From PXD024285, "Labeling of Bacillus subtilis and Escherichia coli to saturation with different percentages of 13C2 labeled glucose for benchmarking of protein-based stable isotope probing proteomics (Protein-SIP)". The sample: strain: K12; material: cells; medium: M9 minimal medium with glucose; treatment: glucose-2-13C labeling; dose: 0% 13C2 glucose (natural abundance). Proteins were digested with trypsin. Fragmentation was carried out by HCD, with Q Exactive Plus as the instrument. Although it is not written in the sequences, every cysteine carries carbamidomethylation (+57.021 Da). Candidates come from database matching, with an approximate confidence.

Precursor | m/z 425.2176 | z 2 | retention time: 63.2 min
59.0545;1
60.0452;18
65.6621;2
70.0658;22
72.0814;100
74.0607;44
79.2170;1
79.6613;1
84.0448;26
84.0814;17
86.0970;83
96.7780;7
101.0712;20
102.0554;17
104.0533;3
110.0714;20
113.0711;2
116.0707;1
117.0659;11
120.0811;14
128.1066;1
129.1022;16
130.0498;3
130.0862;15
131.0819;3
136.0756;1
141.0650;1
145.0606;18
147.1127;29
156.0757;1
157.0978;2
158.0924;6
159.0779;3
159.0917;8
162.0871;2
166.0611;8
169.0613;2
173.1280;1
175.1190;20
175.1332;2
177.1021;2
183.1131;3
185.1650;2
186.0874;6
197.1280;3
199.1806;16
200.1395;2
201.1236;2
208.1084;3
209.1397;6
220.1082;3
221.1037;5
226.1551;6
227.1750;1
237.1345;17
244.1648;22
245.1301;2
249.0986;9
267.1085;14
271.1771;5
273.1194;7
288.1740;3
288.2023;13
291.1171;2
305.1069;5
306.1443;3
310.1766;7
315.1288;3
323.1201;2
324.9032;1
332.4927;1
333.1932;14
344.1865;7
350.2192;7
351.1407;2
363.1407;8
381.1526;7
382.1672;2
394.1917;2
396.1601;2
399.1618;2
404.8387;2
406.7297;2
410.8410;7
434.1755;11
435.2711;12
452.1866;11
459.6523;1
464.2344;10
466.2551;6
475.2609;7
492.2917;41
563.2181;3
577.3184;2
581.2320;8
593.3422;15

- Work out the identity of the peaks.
  * 147.1127 = y1
* 333.1932 = y2
* 464.2344 = y3
* 577.3184 = y4
* 145.0606 = b2
* 273.1194 = b3
* 129.1022 = y1-H2O
* 130.0862 = y1-NH3
* 60.0452 = a1
* 117.0659 = a2
* 84.0448 = imm Q-NH3
* 84.0814 = imm K-NH3
* 86.0970 = imm L/I
* 101.0712 = imm Q
* 104.0533 = imm M
* 159.0917 = imm W

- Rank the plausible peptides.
  SGQIMWK, 95%
Likely co-fragmented peptide: EHNAEVTGFIR/3 at m/z 424.88, with y1 175.1190, b2 267.1085, y2 288.2023, b3 381.1526, y3 435.2711, b4 452.1866, y4 492.2917, b5 581.2320, y5 593.3422